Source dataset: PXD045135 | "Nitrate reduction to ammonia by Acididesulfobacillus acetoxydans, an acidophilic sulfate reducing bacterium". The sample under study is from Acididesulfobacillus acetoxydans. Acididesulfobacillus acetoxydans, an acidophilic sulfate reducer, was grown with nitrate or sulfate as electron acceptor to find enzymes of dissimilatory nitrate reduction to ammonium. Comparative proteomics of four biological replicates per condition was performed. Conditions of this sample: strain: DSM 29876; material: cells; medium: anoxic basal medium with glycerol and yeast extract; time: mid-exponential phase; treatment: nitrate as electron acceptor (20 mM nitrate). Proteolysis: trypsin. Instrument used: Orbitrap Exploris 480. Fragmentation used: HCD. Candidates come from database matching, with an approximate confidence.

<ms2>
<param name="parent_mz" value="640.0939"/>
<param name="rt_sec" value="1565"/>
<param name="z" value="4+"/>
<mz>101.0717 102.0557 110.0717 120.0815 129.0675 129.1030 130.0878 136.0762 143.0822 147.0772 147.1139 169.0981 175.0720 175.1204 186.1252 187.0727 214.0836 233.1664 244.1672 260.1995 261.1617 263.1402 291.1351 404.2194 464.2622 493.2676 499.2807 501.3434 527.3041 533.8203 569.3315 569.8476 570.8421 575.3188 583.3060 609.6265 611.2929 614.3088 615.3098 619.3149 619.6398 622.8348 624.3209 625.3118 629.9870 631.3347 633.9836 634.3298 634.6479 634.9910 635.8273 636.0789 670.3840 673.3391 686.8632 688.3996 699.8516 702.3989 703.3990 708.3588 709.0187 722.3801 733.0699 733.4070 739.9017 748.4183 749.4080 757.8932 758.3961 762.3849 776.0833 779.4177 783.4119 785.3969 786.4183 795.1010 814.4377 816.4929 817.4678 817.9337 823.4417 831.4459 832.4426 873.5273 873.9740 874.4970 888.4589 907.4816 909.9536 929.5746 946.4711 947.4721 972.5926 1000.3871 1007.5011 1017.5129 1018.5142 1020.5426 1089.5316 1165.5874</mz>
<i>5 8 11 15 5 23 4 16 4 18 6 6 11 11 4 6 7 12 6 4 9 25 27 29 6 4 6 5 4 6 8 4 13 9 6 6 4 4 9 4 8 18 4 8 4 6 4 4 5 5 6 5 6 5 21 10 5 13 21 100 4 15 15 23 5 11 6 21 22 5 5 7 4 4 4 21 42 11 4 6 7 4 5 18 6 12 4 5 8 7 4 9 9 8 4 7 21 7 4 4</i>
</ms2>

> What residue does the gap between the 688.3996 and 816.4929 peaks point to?
The spacing comes out at 128.0933. That corresponds to lysine (K), residue mass 128.0950.

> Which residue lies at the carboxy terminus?
Arginine (R)

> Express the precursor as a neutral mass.
In daltons, 2556.346, from (m/z − 1.00728) × 4.

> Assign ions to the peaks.
mz,ion
102.0557,Imm-E
120.0815,Imm-F
147.0772,a2+
175.0720,b2+
175.1204,y1+
186.1252,y3-H2O++
214.0836,b3-H2O+
499.2807,y15+++
569.3315,y17+++
570.8421,y11++
575.3188,y5+
635.8273,p-NH3++++
636.0789,p-NH3++++ isotope
670.3840,y19+++
688.3996,y6+
733.0699,y21+++
733.4070,y21+++ isotope
739.9017,y15-NH3++
748.4183,y15++
776.0833,y22+++
795.1010,y23+++
816.4929,y7+
873.5273,y8+
972.5926,y9+

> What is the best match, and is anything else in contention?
{"SSGEGMFRPLPGSNPAVGKIGELTR": "very likely"}

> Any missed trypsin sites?
The peptide has 1, after K19.

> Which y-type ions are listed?
y1, y5, y6, y7, y8, y9, y11, y15, y17, y19, y21, y22 and y23.

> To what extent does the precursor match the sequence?
Theoretical m/z 640.0852; mass error +13.5 ppm.

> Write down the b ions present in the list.
b2.